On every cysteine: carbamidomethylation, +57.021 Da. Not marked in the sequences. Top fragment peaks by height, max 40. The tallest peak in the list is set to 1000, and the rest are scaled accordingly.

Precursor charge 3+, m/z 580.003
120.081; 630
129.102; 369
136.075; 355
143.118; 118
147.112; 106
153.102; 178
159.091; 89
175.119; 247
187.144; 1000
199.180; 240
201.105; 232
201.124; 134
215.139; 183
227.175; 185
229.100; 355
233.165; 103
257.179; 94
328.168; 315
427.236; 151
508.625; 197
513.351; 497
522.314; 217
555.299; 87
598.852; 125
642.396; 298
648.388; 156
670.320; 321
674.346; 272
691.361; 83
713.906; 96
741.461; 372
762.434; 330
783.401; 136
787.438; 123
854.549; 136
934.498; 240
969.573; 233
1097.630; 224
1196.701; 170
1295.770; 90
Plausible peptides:
- TIPMVVQDIVEPLKR (confident, 99%)
Monoisotopic mass: 1736.9859 Da
Intensity explained: 62%
Bonds covered: 11 of 14
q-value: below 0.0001
Species: Nasonia vitripennis
Order taken from the database: T1-I2, P12-K14
Matched peaks:
120.081; 630 "?"
129.102; 369 "?"
136.075; 355 "?"
143.118; 118 "?"
147.112; 106 "?"
153.102; 178 "?"
159.091; 89 "?"
175.119; 247 "y(1)"
187.144; 1000 "a(2)"
199.180; 240 "?"
201.105; 232 "int PM-CO"
201.124; 134 "?"
215.139; 183 "b(2)"
227.175; 185 "?"
229.100; 355 "int PM"
233.165; 103 "?"
257.179; 94 "y(4)++"
328.168; 315 "int PMV"
427.236; 151 "int PMVV"
508.625; 197 "y(13)+++"
513.351; 497 "y(4)"
522.314; 217 "?"
555.299; 87 "int PMVVQ"
598.852; 125 "y(10)++"
642.396; 298 "y(5)"
648.388; 156 "y(11)++"
670.320; 321 "int PMVVQD"
674.346; 272 "?"
691.361; 83 "?"
713.906; 96 "y(12)++"
741.461; 372 "y(6)"
762.434; 330 "y(13)++"
783.401; 136 "?"
787.438; 123 "?"
854.549; 136 "y(7)"
934.498; 240 "?"
969.573; 233 "y(8)"
1097.630; 224 "y(9)"
1196.701; 170 "y(10)"
1295.770; 90 "y(11)"

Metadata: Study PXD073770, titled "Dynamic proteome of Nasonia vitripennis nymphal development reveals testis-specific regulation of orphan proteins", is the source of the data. Organism: Nasonia vitripennis. The digestion used trypsin. Instrument of acquisition: Q Exactive HF.